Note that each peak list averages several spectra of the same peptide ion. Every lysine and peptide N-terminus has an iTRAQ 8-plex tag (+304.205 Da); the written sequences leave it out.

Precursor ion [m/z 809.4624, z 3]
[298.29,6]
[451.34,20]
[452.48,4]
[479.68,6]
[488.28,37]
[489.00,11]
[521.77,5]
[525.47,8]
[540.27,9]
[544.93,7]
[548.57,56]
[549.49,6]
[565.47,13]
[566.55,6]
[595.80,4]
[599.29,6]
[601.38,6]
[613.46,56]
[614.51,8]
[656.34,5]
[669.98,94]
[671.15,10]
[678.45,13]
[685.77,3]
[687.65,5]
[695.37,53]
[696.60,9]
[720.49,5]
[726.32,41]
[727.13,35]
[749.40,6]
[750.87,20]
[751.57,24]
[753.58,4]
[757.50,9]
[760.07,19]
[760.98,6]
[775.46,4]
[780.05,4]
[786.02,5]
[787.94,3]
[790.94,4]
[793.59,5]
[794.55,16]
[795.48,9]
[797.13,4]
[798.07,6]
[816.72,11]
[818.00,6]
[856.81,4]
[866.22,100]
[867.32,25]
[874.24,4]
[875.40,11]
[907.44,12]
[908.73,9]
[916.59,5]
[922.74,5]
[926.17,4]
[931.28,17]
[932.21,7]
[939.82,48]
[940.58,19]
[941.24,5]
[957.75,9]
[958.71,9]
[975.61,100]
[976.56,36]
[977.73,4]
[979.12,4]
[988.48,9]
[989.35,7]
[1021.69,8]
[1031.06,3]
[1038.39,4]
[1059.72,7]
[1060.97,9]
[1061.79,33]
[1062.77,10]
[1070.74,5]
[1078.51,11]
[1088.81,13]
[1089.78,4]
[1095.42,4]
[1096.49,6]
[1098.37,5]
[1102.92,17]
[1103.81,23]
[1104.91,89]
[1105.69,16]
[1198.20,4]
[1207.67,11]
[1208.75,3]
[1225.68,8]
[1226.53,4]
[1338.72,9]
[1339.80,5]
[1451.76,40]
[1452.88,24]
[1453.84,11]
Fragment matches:
451.34 → y1
565.47 → y2
678.45 → y3
749.40 → y4
975.61 → y6
488.28 → y6++
1088.81 → y7
601.38 → y8++
1021.69 → b7
1078.51 → b8
540.27 → b8++
1225.68 → b9
613.46 → b9++
1338.72 → b10
669.98 → b10++
1451.76 → b11
726.32 → b11++
875.40 → b14++
988.48 → b16++
1070.74 → y7-H2O
1207.67 → b9-H2O
866.22 → b14-H2O++
452.48 → y1 isotope
566.55 → y2 isotope
976.56 → y6 isotope
1089.78 → y7 isotope
1208.75 → b9-H2O isotope
1226.53 → b9 isotope
1339.80 → b10 isotope
1452.88 → b11 isotope
Possible peptides:
1. WAM[+15.9949]LGAAGFIIPEALNK, probability 75%
2. W[+15.9949]AMLGAAGFIIPEALNK, probability 25%
Positional isomers that this scan does not fully resolve.

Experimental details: Sampled organism(s): Arabidopsis thaliana. Tandem mass spectra were obtained by CID. Low-resolution MS/MS; allow 0.5 m/z on fragment masses.